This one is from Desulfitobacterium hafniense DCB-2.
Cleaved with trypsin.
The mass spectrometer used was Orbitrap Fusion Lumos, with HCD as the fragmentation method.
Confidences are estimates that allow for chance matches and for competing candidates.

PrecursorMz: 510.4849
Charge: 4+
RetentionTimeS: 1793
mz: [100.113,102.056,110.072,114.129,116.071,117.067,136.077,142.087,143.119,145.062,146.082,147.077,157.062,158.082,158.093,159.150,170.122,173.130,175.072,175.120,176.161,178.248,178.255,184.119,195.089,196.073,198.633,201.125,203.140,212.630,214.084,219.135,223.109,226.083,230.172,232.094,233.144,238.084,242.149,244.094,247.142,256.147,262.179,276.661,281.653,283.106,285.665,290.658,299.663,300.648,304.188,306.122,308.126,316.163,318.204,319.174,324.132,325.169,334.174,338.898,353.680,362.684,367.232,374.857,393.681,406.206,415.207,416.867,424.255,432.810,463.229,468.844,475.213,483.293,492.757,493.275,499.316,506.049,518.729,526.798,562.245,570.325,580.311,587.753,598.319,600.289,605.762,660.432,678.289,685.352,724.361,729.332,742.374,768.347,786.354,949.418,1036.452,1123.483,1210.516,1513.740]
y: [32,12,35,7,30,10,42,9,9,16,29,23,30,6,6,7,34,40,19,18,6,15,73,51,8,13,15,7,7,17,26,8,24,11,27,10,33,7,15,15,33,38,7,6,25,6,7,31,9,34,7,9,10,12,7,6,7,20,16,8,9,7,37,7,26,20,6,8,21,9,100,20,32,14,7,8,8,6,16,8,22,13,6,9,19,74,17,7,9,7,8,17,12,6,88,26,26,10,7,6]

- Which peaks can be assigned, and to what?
  110.07 = immonium H, 117.07 = internal GS-CO, 136.08 = immonium Y, 145.06 = internal GS, 147.08 = internal SS-CO, 157.06 = internal SS-H2O, 158.09 = y1-NH3, 175.07 = internal SS, 175.12 = y1, 184.12 = b1++, 195.09 = internal HG, 212.63 = b2++, 214.08 = internal GSS-H2O, 230.17 = tag ion, 232.09 = internal GSS, 247.14 = b3-H2O++, 256.15 = b3++, 290.66 = b4-H2O++, 299.66 = b4++, 300.65 = y6++, 308.13 = internal SYG, 319.17 = y3, 324.13 = internal GQ[Deamidated]H, 334.17 = b5-H2O++, 362.68 = b6-H2O++, 367.23 = b1, 393.68 = y8++, 406.21 = y4, 415.21 = b7++, 424.26 = b2, 463.23 = y5, 475.21 = y9++, 483.29 = a3, 493.28 = b3-H2O, 518.73 = y10++, 562.25 = y11++, 570.33 = a4, 580.31 = b4-H2O, 598.32 = b4, 600.29 = y6, 605.76 = y12++, 685.35 = b5, 724.36 = b6-H2O, 729.33 = y7, 742.37 = b6, 768.35 = y8-H2O, 786.35 = y8, 949.42 = y9, 1036.45 = y10, 1123.48 = y11, 1210.52 = y12

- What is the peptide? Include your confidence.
  [TMT6plex]-HGSSSGSSSSYGQ[Deamidated]HGSGSR
Match confidence: 0.99